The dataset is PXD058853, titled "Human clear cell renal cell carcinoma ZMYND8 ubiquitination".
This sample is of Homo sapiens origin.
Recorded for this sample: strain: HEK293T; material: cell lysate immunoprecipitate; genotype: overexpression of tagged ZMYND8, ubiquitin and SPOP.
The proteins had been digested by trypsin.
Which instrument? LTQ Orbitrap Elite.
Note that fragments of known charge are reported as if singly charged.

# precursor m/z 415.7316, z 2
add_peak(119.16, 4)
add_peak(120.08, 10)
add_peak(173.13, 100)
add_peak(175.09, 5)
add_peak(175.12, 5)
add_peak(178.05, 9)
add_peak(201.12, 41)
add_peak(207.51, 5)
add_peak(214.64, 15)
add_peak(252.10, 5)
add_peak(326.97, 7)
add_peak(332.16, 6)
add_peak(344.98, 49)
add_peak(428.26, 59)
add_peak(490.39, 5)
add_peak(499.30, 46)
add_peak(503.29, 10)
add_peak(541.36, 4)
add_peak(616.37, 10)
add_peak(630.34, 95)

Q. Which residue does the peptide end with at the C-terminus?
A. Arginine, written R.

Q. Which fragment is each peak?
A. 175.12 (y1 +R), 428.26 (y4 +PVG), 214.64 (y4²⁺), 499.30 (y5 +A), 630.34 (y6 +M), 201.12 (b2 +SL), 332.16 (b3 +M), 173.13 (a2)

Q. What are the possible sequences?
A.
1) SLMAPVGR [confident]

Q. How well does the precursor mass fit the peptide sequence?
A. We calculate m/z 415.7313, so the error is +0.8 ppm.

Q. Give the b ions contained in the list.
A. b2 and b3.

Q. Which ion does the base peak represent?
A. The peak at m/z 173.13 is a2: the first 2 residues (SL), charge 1+, minus CO.

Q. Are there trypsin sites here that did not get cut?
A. There are none.